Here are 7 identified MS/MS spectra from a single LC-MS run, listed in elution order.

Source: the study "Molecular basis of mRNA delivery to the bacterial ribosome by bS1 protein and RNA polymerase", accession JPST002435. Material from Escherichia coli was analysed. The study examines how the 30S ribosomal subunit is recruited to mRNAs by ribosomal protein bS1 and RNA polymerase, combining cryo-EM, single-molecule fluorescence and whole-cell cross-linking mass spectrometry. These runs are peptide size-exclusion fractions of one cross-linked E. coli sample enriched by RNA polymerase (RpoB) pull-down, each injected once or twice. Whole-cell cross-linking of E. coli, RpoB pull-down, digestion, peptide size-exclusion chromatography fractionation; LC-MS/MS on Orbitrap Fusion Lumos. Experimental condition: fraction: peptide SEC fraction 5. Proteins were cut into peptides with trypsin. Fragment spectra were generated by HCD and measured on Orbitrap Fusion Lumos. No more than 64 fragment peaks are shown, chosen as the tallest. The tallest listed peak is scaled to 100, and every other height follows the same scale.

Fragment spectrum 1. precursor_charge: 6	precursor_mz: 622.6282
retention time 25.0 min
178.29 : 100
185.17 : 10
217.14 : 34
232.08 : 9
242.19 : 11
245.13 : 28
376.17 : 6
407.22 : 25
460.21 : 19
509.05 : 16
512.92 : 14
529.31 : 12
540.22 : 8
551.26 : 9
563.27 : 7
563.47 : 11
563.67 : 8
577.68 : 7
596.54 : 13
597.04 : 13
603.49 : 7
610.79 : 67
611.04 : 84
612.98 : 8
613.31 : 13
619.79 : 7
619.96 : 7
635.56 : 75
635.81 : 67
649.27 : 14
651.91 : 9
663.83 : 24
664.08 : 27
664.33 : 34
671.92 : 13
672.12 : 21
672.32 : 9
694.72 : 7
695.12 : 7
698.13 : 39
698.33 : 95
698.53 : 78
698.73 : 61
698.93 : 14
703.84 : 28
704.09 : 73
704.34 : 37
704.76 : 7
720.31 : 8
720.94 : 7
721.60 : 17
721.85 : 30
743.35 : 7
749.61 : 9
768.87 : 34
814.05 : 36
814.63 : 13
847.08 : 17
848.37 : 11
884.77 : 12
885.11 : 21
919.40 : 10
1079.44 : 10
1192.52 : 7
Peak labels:
* 529.31 = y5
* 407.22 = y7²⁺ +FH
* 768.87 = y14²⁺
* 512.92 = y14³⁺
* 814.05 = y23³⁺
* 847.08 = y24³⁺ +V
* 884.77 = y25³⁺ +L
* 245.13 = b2 +MI
* 376.17 = b3 +M
* 649.27 = b6 +TGD
* 720.31 = b7 +A
* 848.37 = b8 +Q
* 919.40 = b9 +A
* 1079.44 = b10 +C(cam)
* 1192.52 = b11 +L
* 217.14 = a2
* 619.79 = prec-NH3⁶⁺
* 619.96 = prec-NH3⁶⁺ iso1
* 885.11 = y25³⁺ iso1
Candidate: MIMTGDAQAC(cam)LVGGVEHMGHVPMSHGVDFHPGLSR
Match probability: 90%

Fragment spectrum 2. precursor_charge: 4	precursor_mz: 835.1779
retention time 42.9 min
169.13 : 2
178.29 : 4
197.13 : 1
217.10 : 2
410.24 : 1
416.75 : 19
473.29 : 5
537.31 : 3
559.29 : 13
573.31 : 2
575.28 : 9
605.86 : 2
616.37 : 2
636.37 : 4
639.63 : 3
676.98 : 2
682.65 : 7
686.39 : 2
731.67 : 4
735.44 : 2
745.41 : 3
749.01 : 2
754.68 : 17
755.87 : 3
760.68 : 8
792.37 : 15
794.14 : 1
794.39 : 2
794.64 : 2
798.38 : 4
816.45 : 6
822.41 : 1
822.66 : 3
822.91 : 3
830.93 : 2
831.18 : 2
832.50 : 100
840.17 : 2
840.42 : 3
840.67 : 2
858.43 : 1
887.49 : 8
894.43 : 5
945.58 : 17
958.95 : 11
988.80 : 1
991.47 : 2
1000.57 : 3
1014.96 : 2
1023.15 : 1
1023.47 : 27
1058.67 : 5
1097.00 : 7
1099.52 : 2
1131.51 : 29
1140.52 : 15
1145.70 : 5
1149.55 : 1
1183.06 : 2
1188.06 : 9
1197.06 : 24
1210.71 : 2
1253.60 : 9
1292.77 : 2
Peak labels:
* 537.31 = y4
* 636.37 = y5 +V
* 735.44 = y6 +V
* 832.50 = y7 +P
* 416.75 = y7²⁺
* 945.58 = y8 +L
* 473.29 = y8²⁺
* 1058.67 = y9 +L
* 1145.70 = y10 +S
* 1292.77 = y11 +F
* 755.87 = b14²⁺
* 894.43 = b16²⁺ +YN
* 958.95 = b17²⁺ +E
* 639.63 = b17³⁺
* 1023.47 = b18²⁺ +E
* 682.65 = b18³⁺
* 1097.00 = b19²⁺ +F
* 731.67 = b19³⁺
* 1140.52 = b20²⁺ +S
* 760.68 = b20³⁺
* 1197.06 = b21²⁺ +L
* 798.38 = b21³⁺
* 1253.60 = b22²⁺ +L
* 1014.96 = b18-NH3²⁺
* 1131.51 = b20-H2O²⁺
* 1188.06 = b21-H2O²⁺
* 830.93 = prec-NH3⁴⁺
* 169.13 = internal PV-CO
* 197.13 = internal PV
* 410.24 = internal PVVN
* 573.31 = internal PVVNY
* 686.39 = internal PVVNYL
* 831.18 = prec-NH3⁴⁺ iso1
Candidate: VM(ox)VTSHLGRPTEGEYNEEFSLLPVVNYLK
Match probability: 90%

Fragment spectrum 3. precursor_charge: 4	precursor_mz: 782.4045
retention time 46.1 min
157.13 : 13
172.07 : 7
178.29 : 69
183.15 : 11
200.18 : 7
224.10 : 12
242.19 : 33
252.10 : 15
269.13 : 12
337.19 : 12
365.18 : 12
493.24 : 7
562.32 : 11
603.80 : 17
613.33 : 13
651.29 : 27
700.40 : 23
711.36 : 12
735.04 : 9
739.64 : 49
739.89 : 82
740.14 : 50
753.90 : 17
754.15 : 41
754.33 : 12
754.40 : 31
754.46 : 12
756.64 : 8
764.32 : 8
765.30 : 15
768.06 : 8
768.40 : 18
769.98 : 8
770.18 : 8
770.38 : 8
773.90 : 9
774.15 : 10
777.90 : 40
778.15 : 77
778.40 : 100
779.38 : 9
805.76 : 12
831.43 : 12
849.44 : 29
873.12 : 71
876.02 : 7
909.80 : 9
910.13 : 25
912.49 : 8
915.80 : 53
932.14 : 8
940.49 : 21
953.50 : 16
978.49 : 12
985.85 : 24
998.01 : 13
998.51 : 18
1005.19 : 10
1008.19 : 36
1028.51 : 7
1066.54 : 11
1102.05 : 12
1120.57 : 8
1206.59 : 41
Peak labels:
* 562.32 = y6
* 831.43 = y9 +GPD
* 978.49 = y10 +F
* 1206.59 = y12 +PM
* 603.80 = y12²⁺
* 940.49 = y19²⁺
* 998.01 = y20²⁺ +D
* 1066.54 = y21²⁺ +H
* 711.36 = y21³⁺
* 1102.05 = y22²⁺ +A
* 735.04 = y22³⁺
* 768.06 = y23³⁺ +V
* 805.76 = y24³⁺ +L
* 849.44 = y25³⁺ +M
* 873.12 = y26³⁺ +A
* 915.80 = y27³⁺ +Q
* 953.50 = y28³⁺ +L
* 985.85 = y29³⁺ +P
* 739.64 = y29⁴⁺
* 753.90 = y30⁴⁺ +G
* 172.07 = b2 +NG
* 269.13 = b3 +P
* 252.10 = b3-NH3
* 365.18 = b4-NH3
* 493.24 = b5-NH3
* 777.90 = prec-H2O⁴⁺
* 778.15 = prec-NH3⁴⁺
* 739.89 = y29⁴⁺ iso1
* 740.14 = y29⁴⁺ iso2
* 754.15 = y30⁴⁺ iso1
* 754.40 = y30⁴⁺ iso2
* 768.40 = y23³⁺ iso1
* 778.40 = prec-NH3⁴⁺ iso1
* 998.51 = y20²⁺ iso1
Candidate: NGPLQAMLVAHDGPVLGLHPMFGPDSGSLAK
Match probability: 99%

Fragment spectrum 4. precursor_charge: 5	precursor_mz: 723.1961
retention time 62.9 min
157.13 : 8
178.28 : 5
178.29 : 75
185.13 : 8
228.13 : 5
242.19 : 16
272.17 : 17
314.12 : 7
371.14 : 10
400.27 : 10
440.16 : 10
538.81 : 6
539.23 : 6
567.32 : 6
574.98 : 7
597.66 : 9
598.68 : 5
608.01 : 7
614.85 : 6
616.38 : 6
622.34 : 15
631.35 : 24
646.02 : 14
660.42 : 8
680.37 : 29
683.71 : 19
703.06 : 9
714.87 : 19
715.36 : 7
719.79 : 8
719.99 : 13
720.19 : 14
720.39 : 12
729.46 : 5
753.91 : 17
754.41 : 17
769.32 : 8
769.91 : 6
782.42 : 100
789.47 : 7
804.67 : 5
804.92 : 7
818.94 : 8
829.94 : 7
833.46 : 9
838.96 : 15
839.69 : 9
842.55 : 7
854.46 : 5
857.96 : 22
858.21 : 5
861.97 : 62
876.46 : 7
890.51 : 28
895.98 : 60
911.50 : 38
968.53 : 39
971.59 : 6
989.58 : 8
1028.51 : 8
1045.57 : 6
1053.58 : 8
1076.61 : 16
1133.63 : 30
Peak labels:
* 616.38 = y5
* 729.46 = y6 +I
* 842.55 = y7 +L
* 971.59 = y8 +E
* 614.85 = y11²⁺ +DAA
* 680.37 = y12²⁺ +M
* 753.91 = y13²⁺ +F
* 782.42 = y14²⁺ +G
* 838.96 = y15²⁺ +L
* 895.98 = y16²⁺ +N
* 597.66 = y16³⁺
* 185.13 = b2 +LA
* 833.46 = b17²⁺
* 861.97 = b18²⁺ +G
* 574.98 = b18³⁺
* 911.50 = b19²⁺ +V
* 608.01 = b19³⁺
* 968.53 = b20²⁺ +N
* 646.02 = b20³⁺
* 683.71 = b21³⁺ +L
* 1053.58 = b22²⁺ +G
* 157.13 = a2
* 719.79 = prec-NH3⁵⁺
* 228.13 = internal NL
* 242.19 = internal LK
* 719.99 = prec-NH3⁵⁺ iso1
* 720.19 = prec-NH3⁵⁺ iso2
* 720.39 = prec-NH3⁵⁺ iso3
* 754.41 = y13²⁺ iso1
Candidate: LALVGDAAHTIHPLAGQGVNLGFMDAAELIAELKR
Match probability: 90%

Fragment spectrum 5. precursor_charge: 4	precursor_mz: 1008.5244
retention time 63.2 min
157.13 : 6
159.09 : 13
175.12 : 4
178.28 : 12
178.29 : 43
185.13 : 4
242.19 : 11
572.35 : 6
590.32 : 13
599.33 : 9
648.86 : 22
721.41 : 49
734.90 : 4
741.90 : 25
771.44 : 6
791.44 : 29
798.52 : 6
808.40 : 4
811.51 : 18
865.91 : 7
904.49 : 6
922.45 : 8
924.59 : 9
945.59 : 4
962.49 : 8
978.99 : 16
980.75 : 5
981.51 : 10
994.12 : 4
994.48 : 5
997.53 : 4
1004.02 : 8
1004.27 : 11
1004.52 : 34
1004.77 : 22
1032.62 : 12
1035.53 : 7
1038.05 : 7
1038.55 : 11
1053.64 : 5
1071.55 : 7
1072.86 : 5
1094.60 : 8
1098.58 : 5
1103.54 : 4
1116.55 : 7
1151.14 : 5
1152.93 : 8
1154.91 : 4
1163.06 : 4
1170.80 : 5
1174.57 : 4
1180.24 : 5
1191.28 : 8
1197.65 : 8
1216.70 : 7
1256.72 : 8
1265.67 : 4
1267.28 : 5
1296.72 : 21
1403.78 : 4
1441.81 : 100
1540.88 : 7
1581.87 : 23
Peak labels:
* 175.12 = y1 +R
* 572.35 = y6
* 798.52 = y8 +LL
* 945.59 = y9 +F
* 1032.62 = y10 +S
* 1256.72 = y12 +SH
* 1403.78 = y13 +F
* 981.51 = y19²⁺
* 1038.05 = y20²⁺ +L
* 1094.60 = y21²⁺ +L
* 1151.14 = y22²⁺ +L
* 1265.67 = y24²⁺ +ND
* 1152.93 = y32³⁺
* 962.49 = y35⁴⁺ +FEN
* 185.13 = b2 +LA
* 808.40 = b14²⁺
* 865.91 = b15²⁺ +D
* 922.45 = b16²⁺ +L
* 978.99 = b17²⁺ +L
* 1035.53 = b18²⁺ +L
* 157.13 = a2
* 1004.02 = prec-H2O⁴⁺
* 1004.27 = prec-NH3⁴⁺
* 1004.52 = prec-NH3⁴⁺ iso1
* 1004.77 = prec-NH3⁴⁺ iso2
* 1038.55 = y20²⁺ iso1
Candidate: LAFENPLSHHFAHNDLLLAEDATAFSHSFLLGGAVLR
Match probability: 90%
Apparently also in the isolation window: IGQVKDENITVVWVPGAYELPLAAGALAK/3 at m/z 1008.23, with y9 811.51, y10 924.59, b9 997.53, y11 1053.64, b10 1098.58, b11 1197.65, y12 1216.70, b12 1296.72, y15 1441.81, y16 1540.88, b14 1581.87

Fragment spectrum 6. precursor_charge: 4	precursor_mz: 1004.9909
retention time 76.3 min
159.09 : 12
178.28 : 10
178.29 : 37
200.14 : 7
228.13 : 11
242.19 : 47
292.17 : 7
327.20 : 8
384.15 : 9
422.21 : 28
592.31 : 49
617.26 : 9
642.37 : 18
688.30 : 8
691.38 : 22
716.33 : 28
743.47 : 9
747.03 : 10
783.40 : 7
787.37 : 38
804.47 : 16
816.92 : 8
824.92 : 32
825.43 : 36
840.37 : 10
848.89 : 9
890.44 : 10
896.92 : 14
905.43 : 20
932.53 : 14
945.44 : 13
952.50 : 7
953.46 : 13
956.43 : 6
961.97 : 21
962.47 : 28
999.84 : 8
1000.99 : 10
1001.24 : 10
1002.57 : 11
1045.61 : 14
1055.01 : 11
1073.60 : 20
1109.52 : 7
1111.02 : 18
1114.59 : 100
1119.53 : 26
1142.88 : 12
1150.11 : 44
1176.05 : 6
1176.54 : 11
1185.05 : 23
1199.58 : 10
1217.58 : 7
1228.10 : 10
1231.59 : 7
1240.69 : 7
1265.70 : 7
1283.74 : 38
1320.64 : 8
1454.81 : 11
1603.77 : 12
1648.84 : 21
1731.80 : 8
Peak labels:
* 422.21 = y3 +M(ox)QK
* 592.31 = y5 +GI
* 691.38 = y6 +V
* 804.47 = y7 +L
* 932.53 = y8 +Q
* 1045.61 = y9 +L
* 1265.70 = y11 +GY
* 1648.84 = y15
* 824.92 = y15²⁺
* 890.44 = y16²⁺ +M
* 228.13 = b2 +QV
* 327.20 = b3 +V
* 848.89 = b14²⁺
* 905.43 = b15²⁺ +L
* 961.97 = b16²⁺ +L
* 1055.01 = b17²⁺ +W
* 1119.53 = b18²⁺ +E
* 1185.05 = b19²⁺ +M
* 1109.52 = b28³⁺
* 840.37 = b14-NH3²⁺
* 896.92 = b15-NH3²⁺
* 953.46 = b16-NH3²⁺
* 1111.02 = b18-NH3²⁺
* 1176.05 = b19-H2O²⁺
* 1176.54 = b19-NH3²⁺
* 200.14 = a2
* 384.15 = internal PGND
* 159.09 = imm. W
* 825.43 = y15²⁺ iso1
* 962.47 = b16²⁺ iso1
Candidate: QVVPDYEHLHDAYELLWEMPGNDGYLQLVGIM(ox)QK
Match probability: 90%

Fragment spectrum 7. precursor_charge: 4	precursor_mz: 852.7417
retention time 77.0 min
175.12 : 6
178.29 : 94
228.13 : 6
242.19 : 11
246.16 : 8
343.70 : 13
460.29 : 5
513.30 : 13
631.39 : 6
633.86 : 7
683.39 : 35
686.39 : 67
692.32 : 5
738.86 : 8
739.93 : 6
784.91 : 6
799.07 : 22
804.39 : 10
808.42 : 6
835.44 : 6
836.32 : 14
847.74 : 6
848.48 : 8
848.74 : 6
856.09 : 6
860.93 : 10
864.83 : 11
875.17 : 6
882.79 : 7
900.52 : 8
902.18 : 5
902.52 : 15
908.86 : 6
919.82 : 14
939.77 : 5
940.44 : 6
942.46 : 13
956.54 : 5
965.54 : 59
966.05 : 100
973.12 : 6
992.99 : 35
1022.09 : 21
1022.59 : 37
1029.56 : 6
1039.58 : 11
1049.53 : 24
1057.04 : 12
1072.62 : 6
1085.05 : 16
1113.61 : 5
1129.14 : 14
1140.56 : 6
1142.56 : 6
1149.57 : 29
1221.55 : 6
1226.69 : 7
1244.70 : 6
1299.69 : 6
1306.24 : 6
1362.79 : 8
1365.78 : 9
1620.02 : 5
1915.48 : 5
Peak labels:
* 175.12 = y1 +R
* 460.29 = y4 +LAT
* 686.39 = y6 +PE
* 343.70 = y6²⁺
* 900.52 = y8 +TL
* 1029.56 = y9 +E
* 1299.69 = y12 +AAQ
* 965.54 = y18²⁺
* 1022.09 = y19²⁺ +L
* 513.30 = b6
* 1039.58 = b12
* 1365.78 = b15 +LNV
* 956.54 = y18-H2O²⁺
* 848.48 = prec-NH3⁴⁺
* 631.39 = internal PLGIHI
* 848.74 = prec-NH3⁴⁺ iso1
* 966.05 = y18²⁺ iso1
* 1022.59 = y19²⁺ iso1
Candidate: LGSAALTATGPVLNVLPLGIHIAAQETLPELATR
Match probability: 90%